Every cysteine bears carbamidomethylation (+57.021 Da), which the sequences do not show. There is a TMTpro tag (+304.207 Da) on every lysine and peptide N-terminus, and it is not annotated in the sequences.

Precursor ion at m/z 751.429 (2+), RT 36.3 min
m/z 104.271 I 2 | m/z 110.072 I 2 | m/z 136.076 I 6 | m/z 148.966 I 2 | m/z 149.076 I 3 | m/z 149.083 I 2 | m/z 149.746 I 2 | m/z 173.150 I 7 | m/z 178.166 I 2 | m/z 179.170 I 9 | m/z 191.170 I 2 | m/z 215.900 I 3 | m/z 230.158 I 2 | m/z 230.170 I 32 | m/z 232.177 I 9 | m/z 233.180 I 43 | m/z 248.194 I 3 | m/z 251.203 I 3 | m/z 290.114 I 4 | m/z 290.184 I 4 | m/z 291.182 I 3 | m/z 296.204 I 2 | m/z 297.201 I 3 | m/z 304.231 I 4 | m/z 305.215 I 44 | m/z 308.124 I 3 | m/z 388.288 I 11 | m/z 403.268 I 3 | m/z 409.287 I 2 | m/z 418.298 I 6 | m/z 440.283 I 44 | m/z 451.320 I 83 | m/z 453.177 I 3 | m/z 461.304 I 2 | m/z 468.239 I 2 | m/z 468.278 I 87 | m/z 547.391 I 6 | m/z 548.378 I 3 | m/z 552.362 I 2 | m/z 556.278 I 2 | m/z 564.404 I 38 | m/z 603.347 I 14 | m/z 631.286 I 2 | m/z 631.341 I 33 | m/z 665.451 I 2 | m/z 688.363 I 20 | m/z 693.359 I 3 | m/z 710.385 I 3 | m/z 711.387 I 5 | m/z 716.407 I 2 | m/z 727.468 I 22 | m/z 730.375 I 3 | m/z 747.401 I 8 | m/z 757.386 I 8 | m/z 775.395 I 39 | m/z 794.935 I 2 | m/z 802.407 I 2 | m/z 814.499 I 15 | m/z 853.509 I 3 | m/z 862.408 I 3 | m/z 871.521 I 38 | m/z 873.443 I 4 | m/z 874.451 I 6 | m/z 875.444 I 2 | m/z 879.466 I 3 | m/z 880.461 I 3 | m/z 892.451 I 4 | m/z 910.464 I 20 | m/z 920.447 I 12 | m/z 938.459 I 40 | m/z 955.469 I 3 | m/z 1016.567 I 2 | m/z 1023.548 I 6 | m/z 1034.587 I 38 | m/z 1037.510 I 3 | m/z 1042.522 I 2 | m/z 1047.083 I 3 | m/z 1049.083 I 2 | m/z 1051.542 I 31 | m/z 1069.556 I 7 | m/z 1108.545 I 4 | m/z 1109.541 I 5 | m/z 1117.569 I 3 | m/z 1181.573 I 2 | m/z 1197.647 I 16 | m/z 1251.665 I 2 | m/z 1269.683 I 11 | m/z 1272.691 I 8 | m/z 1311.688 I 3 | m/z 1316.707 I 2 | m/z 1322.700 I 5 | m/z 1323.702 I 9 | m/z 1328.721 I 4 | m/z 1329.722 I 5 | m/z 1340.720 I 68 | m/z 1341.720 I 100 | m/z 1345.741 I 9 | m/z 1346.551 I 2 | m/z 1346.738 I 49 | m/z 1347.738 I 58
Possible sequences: {"YYGSYLK": "very high"}
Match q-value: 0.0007
Measured neutral mass: 1500.843 Da
Annotation: 468.28 = b(1), 451.32 = y(1), 305.22 = tag ion, 440.28 = a(1), 938.46 = b(5), 775.40 = b(4), 564.40 = y(2), 871.52 = y(5), 1034.59 = y(6), 631.34 = b(2), 1051.54 = b(6), 727.47 = y(3), 910.46 = a(5), 688.36 = b(3), 814.50 = y(4), 603.35 = a(2), 920.45 = b(5)-18, 747.40 = a(4), 757.39 = b(4)-18, 136.08 = immonium Y, 1023.55 = a(6), 290.11 = YGS-18 internal, 308.12 = YGS internal, 853.51 = y(5)-18, 1016.57 = y(6)-18

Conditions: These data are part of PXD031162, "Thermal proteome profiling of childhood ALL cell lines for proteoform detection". The biological material was derived from Homo sapiens. Recorded for this sample: material: cells; health: childhood B cell precursor acute lymphoblastic leukemia; extract: soluble protein after heat treatment; fraction: 56. The peptides result from digestion with trypsin. Tandem mass spectra were obtained on Q Exactive HF by means of HCD fragmentation.